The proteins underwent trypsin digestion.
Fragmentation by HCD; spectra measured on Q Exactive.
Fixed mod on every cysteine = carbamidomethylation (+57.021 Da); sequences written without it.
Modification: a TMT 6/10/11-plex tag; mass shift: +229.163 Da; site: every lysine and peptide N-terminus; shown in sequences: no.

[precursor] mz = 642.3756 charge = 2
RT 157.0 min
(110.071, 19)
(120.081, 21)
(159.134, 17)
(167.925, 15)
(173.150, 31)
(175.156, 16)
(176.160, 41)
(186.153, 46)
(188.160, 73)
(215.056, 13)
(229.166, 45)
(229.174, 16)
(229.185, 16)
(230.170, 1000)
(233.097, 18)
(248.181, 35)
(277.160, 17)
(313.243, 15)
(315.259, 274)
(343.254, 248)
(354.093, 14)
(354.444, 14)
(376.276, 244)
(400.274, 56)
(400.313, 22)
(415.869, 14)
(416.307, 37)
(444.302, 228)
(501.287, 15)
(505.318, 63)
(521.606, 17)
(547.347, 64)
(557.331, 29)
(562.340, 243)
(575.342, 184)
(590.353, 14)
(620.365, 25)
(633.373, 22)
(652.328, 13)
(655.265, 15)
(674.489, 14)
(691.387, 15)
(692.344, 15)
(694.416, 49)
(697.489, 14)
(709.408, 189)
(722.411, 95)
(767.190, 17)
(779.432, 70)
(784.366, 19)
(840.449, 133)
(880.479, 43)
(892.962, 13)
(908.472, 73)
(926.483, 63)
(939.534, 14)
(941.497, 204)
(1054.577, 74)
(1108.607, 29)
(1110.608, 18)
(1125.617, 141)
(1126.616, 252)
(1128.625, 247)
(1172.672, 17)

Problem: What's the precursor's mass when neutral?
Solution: 1282.737 Da, i.e. (m/z − 1.00728) × 2.

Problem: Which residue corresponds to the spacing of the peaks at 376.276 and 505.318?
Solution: gap=129.042; residue=glutamate (E); residue mass=129.043

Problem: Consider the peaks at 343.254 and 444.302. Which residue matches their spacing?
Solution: The peaks are 101.048 apart, matching threonine (T) with residue mass 101.048.

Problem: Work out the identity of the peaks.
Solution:
120.081  immonium F
230.170  tag ion
315.259  a1
343.254  b1
376.276  y1
416.307  a2
444.302  b2
505.318  y2
633.373  parent-18(2+)
779.432  b5
840.449  y5
880.479  a6
908.472  b6
941.497  y6

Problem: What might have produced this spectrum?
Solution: LTGFMEK 0.98

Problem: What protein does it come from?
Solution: StAR-related lipid transfer protein 8 (Stard8, Q8K031), residues 529 to 535.

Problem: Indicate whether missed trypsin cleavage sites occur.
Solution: Zero missed sites.